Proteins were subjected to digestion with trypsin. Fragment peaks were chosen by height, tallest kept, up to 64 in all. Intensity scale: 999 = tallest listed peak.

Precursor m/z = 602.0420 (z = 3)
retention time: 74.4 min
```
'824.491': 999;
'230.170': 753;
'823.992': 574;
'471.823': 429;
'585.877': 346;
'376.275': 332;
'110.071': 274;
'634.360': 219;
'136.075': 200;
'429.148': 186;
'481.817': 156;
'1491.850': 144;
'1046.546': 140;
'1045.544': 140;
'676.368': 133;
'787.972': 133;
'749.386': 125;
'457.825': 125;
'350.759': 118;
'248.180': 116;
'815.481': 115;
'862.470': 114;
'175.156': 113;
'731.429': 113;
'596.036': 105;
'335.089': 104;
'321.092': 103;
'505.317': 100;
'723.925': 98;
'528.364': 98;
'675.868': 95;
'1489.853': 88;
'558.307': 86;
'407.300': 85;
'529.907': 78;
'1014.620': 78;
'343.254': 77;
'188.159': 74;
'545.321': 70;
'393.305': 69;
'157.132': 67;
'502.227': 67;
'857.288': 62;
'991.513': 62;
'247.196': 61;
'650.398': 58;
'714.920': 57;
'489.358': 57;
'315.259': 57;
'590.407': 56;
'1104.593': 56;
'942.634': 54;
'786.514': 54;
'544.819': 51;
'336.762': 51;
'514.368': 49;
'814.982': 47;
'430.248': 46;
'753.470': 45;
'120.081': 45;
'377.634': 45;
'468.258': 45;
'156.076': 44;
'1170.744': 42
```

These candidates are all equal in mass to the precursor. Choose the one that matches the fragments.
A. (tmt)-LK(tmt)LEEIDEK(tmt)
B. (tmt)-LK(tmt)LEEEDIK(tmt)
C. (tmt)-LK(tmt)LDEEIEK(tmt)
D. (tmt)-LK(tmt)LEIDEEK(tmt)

Best fit: D
The b and y ions that match come to 13 for A, 12 for B, 10 for C and 18 for D.

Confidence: confident, 99%
Interpreted peaks:
y1 +K(tmt) 376.275
y2 +E 505.317
y3 +E 634.360
y4 +D 749.386
y5 +I 862.470
y6 +E 991.513
y7 +L 1104.593
y8^2 +K(tmt) 731.429
b1 +(tmt)-L 343.254
b2^2 +K(tmt) 350.759
b3^2 +L 407.300
b4 +E 942.634
b4^2 471.823
b5^2 +I 528.364
b6 +D 1170.744
b6^2 585.877
b7^2 +E 650.398
b8^2 +E 714.920
a1 315.259
p-H2O^3 596.036
cleaved tag 230.170